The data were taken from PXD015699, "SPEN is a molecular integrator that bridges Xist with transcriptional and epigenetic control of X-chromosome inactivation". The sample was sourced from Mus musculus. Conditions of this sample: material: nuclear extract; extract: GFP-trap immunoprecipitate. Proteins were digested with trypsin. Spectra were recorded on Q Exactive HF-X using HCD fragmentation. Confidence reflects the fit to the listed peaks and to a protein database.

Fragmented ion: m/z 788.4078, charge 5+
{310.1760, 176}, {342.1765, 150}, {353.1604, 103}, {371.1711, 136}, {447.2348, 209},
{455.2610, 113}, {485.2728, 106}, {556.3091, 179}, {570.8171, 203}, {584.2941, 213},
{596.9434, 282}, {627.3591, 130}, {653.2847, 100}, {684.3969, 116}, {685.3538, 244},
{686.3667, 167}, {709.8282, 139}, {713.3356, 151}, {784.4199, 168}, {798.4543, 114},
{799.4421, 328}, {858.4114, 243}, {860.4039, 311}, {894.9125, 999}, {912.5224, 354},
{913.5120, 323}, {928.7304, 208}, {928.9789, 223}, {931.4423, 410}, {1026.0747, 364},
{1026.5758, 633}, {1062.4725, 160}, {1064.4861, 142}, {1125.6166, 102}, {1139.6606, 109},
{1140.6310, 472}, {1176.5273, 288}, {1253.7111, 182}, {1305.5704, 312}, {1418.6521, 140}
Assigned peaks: y2 +YK = 310.1760, y3 +H = 447.2348, y4 +H = 584.2941, y5 +E = 713.3356, y6 +F = 860.4039, y7 +A = 931.4423, y8 +M = 1062.4725, y9 +N = 1176.5273, y10 +E = 1305.5704, y10 2+ = 653.2847, y11 +L = 1418.6521, y11 2+ = 709.8282, y14 2+ +PSW = 894.9125, y14 3+ = 596.9434, b3 +NIN = 342.1765, b4 +I = 455.2610, b5 +T = 556.3091, b6 +K = 684.3969, b8 +DL = 912.5224, b10 +LD = 1140.6310, b10 2+ = 570.8171, b11 +L = 1253.7111, b11 2+ = 627.3591, b18 2+ = 1026.0747, y17-NH3 2+ = 1064.4861, PSW-H2O internal = 353.1604, PSW internal = 371.1711, KQEV internal = 485.2728, b18 2+ M+1 = 1026.5758
Peptide: NINITKDLLDLLVEAKQEVPSWLENMAFEHHYK
Confidence in the match: 99%
Mods: none | Monoisotopic mass: 3937.0084 Da | Precursor mass error: -1.5 ppm | Matched intensity: 77% | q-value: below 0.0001